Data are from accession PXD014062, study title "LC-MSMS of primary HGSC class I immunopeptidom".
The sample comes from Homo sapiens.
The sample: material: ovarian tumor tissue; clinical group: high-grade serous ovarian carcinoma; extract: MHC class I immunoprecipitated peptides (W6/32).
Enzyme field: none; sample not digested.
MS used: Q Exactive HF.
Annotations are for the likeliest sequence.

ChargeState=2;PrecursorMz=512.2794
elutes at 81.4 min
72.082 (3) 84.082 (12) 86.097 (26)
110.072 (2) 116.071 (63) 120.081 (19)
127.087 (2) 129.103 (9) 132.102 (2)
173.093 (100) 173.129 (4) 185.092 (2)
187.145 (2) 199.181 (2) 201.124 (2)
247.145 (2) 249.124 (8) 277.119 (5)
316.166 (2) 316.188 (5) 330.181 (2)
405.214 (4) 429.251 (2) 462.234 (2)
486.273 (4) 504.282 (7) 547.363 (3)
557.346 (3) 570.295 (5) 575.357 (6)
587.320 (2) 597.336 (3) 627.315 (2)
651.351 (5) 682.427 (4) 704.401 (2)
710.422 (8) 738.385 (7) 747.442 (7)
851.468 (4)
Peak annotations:
72.082,imm V
84.082,imm K-NH3
86.097,imm L/I
116.071,y1
120.081,imm F
173.093,y2
173.129,int(SI-CO)
201.124,int(SI)
247.145,int(VF)
249.124,a2
277.119,b2
405.214,b3
486.273,b4-H2O
504.282,b4
651.351,b5
738.385,b6
747.442,y7
851.468,b7
Candidate: FEKVFSIGP
Probability correct: 99%
Monoisotopic mass: 1022.5437 Da | Mass error: +0.6 ppm | Intensity explained: 80% | Species: Homo sapiens